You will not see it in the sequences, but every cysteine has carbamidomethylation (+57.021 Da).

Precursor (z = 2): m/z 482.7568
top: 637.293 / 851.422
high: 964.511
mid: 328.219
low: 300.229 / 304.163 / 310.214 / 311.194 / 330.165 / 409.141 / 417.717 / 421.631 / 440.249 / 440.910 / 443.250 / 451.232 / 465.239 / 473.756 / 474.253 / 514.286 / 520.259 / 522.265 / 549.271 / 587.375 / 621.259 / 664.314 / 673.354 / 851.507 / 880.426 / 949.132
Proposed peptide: IK[+86.0368]DAFER 90%
Molecular formula: C43H69N11O14
Monoisotopic mass: 963.5025 Da
Error: -3.6 ppm
Bond coverage: 5 of 6
Observed mass: 963.499 Da
Explained peaks:
y2+ +ER	304.163
y3+ +F	451.232
y4+ +A	522.265
y5+ +D	637.293
y6+ +K[+86.0368]	851.422
b2+ +IK[+86.0368]	328.219
b3+ +D	443.250
b4+ +A	514.286
b2-H2O+	310.214
b2-NH3+	311.194
a2+	300.229
precursor-H2O++	473.756
precursor+	964.511
int. K[+86.0368]D	330.165

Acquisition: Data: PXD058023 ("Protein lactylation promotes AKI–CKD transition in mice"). The sample under study is from Mus musculus. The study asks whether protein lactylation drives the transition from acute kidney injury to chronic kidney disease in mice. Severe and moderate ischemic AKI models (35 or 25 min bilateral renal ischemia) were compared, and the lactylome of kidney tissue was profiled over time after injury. Proteins were subjected to digestion with trypsin. Spectra from timsTOF Pro. Note that fragments of known charge are reported as if singly charged.